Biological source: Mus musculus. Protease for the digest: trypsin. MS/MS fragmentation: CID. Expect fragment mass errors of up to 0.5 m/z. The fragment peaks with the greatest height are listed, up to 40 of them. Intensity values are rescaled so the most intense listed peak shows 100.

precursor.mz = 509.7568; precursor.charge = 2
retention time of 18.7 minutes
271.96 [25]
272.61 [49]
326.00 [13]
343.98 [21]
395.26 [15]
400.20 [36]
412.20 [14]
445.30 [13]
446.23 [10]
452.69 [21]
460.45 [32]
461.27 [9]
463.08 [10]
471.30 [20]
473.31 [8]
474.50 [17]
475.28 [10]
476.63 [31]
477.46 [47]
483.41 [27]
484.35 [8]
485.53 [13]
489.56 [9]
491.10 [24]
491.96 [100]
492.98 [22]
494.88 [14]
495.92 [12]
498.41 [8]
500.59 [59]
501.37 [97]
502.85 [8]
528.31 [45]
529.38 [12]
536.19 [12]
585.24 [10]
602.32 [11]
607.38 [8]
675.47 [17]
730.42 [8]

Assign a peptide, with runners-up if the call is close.
(fo)-SNNFQKPR (probable)

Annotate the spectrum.
271.96 y2, 400.20 y3, 528.31 y4, 675.47 y5, 395.26 y6++, 343.98 b3, 491.10 b4, 326.00 b3-H2O, 730.42 b6-NH3, 500.59 p-H2O++, 529.38 y4 iso1

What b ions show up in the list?
b3 and b4.